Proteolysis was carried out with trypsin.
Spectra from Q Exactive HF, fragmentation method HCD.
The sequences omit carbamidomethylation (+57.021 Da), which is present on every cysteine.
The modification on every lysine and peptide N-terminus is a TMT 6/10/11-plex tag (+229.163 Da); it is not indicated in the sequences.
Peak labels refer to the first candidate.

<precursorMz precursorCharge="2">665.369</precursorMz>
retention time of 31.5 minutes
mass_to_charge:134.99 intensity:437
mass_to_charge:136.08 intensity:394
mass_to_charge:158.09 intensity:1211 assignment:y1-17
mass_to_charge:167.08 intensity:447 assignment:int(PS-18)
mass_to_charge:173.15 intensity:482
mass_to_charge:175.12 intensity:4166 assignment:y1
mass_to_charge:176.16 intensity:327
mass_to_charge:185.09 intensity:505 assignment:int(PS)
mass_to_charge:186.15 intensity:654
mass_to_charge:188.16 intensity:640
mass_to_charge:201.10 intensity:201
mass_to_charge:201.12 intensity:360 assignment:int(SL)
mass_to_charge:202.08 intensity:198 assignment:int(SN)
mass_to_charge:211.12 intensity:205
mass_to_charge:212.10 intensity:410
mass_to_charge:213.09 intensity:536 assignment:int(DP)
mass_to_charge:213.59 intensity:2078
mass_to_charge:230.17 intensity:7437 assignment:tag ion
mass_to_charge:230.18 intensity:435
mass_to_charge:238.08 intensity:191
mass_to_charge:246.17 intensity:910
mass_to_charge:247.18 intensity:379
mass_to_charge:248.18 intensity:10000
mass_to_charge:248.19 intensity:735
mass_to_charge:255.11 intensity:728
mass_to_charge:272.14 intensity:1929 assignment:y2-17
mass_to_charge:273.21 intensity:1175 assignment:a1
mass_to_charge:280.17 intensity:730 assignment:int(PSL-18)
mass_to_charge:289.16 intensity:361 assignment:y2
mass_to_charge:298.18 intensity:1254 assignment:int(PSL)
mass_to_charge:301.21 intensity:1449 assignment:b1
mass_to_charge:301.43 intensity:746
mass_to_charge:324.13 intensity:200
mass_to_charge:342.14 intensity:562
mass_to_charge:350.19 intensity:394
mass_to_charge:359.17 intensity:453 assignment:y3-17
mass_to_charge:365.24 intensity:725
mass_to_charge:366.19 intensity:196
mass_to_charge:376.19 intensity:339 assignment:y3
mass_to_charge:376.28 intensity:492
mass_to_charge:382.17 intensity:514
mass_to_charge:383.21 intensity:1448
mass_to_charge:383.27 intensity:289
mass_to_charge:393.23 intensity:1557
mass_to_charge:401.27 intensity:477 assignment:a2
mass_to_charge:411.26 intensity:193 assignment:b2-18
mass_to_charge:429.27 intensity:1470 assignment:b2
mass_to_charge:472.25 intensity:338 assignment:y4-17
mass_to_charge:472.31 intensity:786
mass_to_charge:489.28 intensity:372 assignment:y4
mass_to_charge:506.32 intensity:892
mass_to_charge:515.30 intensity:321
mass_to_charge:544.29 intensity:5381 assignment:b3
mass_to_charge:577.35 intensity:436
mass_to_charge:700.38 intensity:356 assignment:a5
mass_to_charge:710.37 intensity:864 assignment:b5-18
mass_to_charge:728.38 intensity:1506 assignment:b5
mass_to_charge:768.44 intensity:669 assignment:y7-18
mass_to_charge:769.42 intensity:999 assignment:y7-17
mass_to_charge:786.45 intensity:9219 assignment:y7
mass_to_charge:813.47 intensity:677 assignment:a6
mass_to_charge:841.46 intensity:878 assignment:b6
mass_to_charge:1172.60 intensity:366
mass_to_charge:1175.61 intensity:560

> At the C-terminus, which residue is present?
R, arginine.

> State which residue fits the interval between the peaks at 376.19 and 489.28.
Observed 113.09, residue mass 113.08, matched to leucine or isoleucine (L/I).

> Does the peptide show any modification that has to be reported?
No, none to report.

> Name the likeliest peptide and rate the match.
- AQDPSLLSNR (99%)

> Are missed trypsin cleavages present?
Count: 0.

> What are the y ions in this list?
y1, y2, y3, y4 and y7.

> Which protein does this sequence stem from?
Centrosomal protein of 70 kDa (Cep70, Q6IQY5), residues 29 to 38.

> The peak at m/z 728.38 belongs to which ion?
m/z 728.38 corresponds to b5, i.e. the first 5 residues (AQDPS), charge 1+.